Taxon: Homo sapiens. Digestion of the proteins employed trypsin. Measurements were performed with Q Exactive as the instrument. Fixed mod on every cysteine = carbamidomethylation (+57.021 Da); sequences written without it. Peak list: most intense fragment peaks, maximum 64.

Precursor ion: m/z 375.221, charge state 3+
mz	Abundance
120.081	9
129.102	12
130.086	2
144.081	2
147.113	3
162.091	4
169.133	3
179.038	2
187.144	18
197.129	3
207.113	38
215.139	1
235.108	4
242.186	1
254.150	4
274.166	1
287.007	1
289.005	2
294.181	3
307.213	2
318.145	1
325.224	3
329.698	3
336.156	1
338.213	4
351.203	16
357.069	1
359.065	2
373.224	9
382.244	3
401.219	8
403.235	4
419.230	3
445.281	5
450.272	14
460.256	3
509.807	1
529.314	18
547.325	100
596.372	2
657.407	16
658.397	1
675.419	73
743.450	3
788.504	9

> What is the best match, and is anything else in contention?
{"SFTIKPVGFK": 0.99}

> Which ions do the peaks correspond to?
| m/z | ion |
|---|---|
| 547.325 | y5 |
| 675.419 | y6 |
| 207.113 | a2 |
| 187.144 | int. TI-CO |
| 351.203 | y3 |
| 450.272 | y4 |
| 129.102 | y1-H2O |
| 120.081 | Imm-F |
| 788.504 | y7 |
| 401.219 | int. PVGF |
| 445.281 | y8(2+) |
| 254.150 | int. PVG |
| 338.213 | y6(2+) |
| 235.108 | b2 |
| 147.113 | y1 |
| 325.224 | int. KPV |
| 382.244 | int. KPVG |
| 294.181 | y2 |
| 329.698 | y6-NH3(2+) |
| 169.133 | int. PV-CO |
| 197.129 | int. PV |
| 130.086 | y1-NH3 |
| 274.166 | y5(2+) |
| 658.397 | y6-NH3 |
| 336.156 | b3 |
| 509.807 | y9-H2O(2+) |
| 215.139 | int. TI |
| 318.145 | b3-H2O |
| 242.186 | int. IK |

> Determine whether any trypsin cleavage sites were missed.
The peptide contains none.